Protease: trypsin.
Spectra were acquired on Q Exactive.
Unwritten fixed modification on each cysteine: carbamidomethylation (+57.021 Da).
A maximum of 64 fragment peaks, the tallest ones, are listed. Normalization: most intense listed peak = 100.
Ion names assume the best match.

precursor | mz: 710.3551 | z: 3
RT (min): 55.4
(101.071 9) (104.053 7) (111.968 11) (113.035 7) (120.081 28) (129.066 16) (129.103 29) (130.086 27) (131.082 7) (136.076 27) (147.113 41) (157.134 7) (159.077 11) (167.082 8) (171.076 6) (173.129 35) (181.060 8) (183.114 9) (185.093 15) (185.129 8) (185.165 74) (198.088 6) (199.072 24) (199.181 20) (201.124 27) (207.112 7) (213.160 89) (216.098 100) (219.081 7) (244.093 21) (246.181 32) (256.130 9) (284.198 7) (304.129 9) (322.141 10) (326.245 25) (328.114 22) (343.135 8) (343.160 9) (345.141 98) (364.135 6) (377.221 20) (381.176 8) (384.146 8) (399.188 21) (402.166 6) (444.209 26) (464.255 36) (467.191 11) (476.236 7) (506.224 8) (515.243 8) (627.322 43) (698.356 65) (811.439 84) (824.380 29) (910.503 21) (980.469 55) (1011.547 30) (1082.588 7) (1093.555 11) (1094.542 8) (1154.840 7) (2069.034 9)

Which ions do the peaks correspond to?
| m/z | ion |
|---|---|
| 147.113 | y1 |
| 246.181 | y2 |
| 377.221 | y3 |
| 464.255 | y4 |
| 627.322 | y5 |
| 698.356 | y6 |
| 811.439 | y7 |
| 910.503 | y8 |
| 1011.547 | y9 |
| 1082.588 | y10 |
| 216.098 | b2 |
| 345.141 | b3 |
| 444.209 | b4 |
| 515.243 | b5 |
| 129.103 | y1-18 |
| 130.086 | y1-17 |
| 198.088 | b2-18 |
| 199.072 | b2-17 |
| 328.114 | b3-17 |
| 101.071 | AG-28 internal |
| 129.066 | AG internal |
| 131.082 | GT-28 internal |
| 157.134 | LA-28 internal |
| 159.077 | GT internal |
| 173.129 | TV-28 internal |
| 183.114 | TV-18 internal |
| 185.129 | LA internal |
| 201.124 | TV internal |
| 219.081 | SM internal |
| 244.093 | NE internal |
| 284.198 | VLA internal |
| 304.129 | AYS-18 internal |
| 322.141 | AYS internal |
| 343.160 | NEV internal |
| 104.053 | Imm-M |
| 136.076 | Imm-Y |

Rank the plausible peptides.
{"TNEVAGDGTTTATVLAYSMVK": "near certain"}
Looks chimeric with: IVLIGVSFNAEEK, charge 2, m/z 709.90; its peaks: b2 213.160, b3 326.245, y4 476.236, y7 824.380, y9 980.469, y10 1093.555